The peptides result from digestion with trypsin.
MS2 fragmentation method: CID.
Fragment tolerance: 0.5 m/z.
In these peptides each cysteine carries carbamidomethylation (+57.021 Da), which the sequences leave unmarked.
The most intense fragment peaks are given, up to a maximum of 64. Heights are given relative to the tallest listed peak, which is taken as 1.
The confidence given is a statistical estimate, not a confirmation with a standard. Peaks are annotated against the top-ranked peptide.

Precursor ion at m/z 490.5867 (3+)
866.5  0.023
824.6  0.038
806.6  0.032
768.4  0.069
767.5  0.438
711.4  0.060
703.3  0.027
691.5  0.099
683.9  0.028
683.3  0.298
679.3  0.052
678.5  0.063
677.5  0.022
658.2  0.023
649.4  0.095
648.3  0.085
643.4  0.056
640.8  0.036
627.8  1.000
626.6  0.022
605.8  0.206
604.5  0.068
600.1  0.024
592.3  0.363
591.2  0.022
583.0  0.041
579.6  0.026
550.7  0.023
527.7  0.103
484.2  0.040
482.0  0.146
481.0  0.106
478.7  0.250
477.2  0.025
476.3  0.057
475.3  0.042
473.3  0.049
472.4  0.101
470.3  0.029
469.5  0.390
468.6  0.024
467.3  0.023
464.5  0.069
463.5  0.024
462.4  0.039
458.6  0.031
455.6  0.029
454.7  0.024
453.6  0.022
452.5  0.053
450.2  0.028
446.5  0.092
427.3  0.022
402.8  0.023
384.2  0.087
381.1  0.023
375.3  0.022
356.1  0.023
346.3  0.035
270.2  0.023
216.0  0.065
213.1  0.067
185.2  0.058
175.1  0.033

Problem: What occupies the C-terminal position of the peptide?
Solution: Lysine (K)

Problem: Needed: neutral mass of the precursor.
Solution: 1468.738 Da [(m/z − 1.00728) × 3].

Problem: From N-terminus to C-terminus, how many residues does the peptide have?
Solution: 13 residues long.

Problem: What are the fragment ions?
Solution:
mz,ion
216.0,b2
402.8,y7++
527.7,y9++
592.3,y10++
627.8,y11++
648.3,b6-H2O
649.4,b12-H2O++
678.5,y12++
691.5,y6

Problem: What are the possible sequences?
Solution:
- NTAESYLGEK[Label:13C(6)15N(2)]VDK[Label:13C(6)15N(2)] 0.99

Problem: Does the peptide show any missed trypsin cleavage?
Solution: No site was missed.

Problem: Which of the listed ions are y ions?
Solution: y6, y7, y9, y10, y11 and y12.

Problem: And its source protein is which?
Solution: Chaperone protein DnaK (dnaK, A6QHC3), residues 99 to 111.